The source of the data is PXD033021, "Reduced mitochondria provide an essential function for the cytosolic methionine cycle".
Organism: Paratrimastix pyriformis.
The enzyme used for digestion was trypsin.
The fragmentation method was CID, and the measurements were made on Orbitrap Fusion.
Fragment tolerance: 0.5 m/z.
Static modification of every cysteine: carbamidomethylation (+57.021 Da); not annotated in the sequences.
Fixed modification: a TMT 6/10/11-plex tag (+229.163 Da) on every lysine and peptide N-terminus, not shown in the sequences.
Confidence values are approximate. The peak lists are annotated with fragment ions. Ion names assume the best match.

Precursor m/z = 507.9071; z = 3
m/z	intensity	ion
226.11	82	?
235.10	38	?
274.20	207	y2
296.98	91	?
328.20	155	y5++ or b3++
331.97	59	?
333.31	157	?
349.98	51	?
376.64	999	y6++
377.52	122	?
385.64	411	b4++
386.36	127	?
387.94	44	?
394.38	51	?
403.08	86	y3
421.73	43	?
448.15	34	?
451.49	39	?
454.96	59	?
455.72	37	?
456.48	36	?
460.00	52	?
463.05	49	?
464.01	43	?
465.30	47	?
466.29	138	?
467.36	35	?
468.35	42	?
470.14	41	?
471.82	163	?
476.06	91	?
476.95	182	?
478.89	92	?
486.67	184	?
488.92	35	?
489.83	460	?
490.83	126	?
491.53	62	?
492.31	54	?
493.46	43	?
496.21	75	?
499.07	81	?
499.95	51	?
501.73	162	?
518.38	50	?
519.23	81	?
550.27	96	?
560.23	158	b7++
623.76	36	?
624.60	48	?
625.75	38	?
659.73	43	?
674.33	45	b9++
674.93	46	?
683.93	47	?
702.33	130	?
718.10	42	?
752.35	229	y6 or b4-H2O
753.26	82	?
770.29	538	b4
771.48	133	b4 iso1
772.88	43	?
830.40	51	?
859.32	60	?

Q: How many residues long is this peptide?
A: Residue count: 10.

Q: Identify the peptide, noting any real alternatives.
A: {"CQHDPHDEVR": 0.98}

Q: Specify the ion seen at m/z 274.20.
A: m/z 274.20 represents y2, namely the last 2 residues (VR), charge 1+.

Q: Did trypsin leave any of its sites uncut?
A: None present.

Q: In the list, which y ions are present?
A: y2, y3 and y6.